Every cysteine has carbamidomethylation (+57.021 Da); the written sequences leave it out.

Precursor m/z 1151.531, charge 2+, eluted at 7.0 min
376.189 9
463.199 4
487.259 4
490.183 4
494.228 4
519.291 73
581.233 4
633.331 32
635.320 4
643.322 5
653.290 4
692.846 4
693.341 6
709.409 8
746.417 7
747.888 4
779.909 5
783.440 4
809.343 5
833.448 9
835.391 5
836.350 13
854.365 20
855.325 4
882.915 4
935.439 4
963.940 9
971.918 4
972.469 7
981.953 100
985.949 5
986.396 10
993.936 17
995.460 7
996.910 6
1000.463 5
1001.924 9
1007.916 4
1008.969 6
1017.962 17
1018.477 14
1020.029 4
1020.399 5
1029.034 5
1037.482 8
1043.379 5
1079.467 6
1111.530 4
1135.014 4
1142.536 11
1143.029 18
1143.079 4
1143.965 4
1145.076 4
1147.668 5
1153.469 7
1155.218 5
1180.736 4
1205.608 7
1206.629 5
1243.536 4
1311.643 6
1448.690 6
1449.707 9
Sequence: VEFYNSNPSDTTNSINPQFK
Confidence in the match: 90%
Runners-up: none in contention
Mods: none; Monoisotopic mass: 2301.0550 Da; Intensity explained: 37%; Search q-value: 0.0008; Protein's organism: Acetivibrio thermocellus; Neutral mass: 2301.047 Da
Peak labels: 376.189 -> b3, 519.291 -> y4, 633.331 -> y5, 653.290 -> b5, 746.417 -> y6, 833.448 -> y7, 836.350 -> b7-H2O, 854.365 -> b7, 963.940 -> y17++, 1037.482 -> y18++, 1142.536 -> precursor-H2O++, 1143.029 -> precursor-NH3++, 1153.469 -> b10, 1448.690 -> y13

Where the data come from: The origin of the sample is Acetivibrio thermocellus DSM 2360. Recorded for this sample: strain: DSM 2360; material: secretome; medium: MTC medium with cellobiose. Proteins were subjected to digestion with trypsin. Acquisition instrument: timsTOF HT.